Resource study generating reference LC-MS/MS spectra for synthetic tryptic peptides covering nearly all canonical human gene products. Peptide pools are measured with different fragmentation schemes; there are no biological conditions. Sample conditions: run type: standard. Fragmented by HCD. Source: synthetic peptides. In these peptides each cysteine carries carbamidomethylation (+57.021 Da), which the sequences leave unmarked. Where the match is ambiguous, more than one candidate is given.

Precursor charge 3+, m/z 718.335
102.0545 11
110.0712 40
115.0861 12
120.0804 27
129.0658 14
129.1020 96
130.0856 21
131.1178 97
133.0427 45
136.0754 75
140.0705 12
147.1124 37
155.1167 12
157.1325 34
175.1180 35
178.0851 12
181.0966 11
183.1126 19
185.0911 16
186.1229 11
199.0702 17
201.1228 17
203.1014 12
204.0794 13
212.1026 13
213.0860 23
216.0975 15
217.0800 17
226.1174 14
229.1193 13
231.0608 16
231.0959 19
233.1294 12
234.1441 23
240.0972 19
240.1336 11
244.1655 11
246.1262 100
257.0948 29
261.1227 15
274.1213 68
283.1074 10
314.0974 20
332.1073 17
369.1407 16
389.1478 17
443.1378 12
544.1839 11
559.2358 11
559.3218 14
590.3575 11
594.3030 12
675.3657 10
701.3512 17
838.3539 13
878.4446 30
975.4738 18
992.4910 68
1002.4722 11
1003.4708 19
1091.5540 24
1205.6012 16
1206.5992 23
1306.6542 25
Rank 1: LCLDDTETNVNCQRLSSK
Estimated confidence: 99%
Molecular formula: C85H145N27O34S2; Bond coverage: 9 of 17; Observed mass: 2151.983 Da
Fragment matches: immonium E at 102.05, y1-H2O+ at 129.10, y1-NH3+ at 130.09, immonium C(cam) at 133.04, y1+ at 147.11, y2+ at 234.14, a2+ at 246.13, b2+ at 274.12, internal DDT-H2O at 314.10, internal DDT at 332.11, internal CLD at 389.15, internal NCQR at 559.24, y5+ at 590.36, y10-H2O++ at 594.30, y7+ at 878.44, y8+ at 992.49, y9+ at 1091.55, y10+ at 1205.60, y10+ 13C at 1206.60, y11+ at 1306.65